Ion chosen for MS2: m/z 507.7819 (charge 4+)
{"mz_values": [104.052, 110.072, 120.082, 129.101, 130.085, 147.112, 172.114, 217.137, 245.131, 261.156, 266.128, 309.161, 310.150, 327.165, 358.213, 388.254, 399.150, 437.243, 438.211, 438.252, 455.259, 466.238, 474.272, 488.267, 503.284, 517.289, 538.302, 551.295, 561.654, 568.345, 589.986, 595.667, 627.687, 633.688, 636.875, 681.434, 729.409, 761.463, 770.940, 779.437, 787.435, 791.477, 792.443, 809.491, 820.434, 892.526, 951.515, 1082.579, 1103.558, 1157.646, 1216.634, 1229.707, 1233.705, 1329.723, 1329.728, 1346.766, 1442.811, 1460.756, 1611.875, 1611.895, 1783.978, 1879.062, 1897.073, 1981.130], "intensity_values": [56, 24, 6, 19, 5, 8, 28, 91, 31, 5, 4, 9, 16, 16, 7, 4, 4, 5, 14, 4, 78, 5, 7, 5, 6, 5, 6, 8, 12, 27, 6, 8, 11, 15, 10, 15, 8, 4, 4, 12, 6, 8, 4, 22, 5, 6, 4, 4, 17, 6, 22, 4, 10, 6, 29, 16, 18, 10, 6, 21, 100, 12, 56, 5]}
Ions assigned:
ion	m/z
y1	147.112
y2	261.156
y3	358.213
y4	455.259
y5	568.345
y6	681.434
y7	809.491
y9(2+)	517.289
y11	1233.705
y12	1346.766
y14	1611.895
y15(3+)	561.654
y16	1783.978
y17	1897.073
b2	245.131
b10	1082.579
b13	1460.756
b14(2+)	787.435
b16(3+)	589.986
y1-H2O	129.101
y1-NH3	130.085
y12-NH3	1329.728
y13-NH3(2+)	729.409
y17-H2O	1879.062
a2	217.137
prec-H2O(4+)	503.284
int TAH	310.150
int TAHQ	438.211
int HQLS	466.238
imm. M	104.052
imm. H	110.072
Proposed peptide: MLTAHQLSLSHQLLPPNK [very strong, 99%]
Formula: C90H150N26O25S | Calculated monoisotopic mass: 2027.0986 Da | Error: -0.1 ppm | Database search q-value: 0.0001 | Order not fixed by the main ion series: H5-Q6, S8-L9

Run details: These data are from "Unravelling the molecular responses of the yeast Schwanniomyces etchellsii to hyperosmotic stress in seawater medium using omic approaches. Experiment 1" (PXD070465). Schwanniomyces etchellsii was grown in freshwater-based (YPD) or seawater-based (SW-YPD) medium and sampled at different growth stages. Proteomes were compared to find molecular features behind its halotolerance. The digesting enzyme was trypsin. The peptides were measured on TripleTOF 6600+.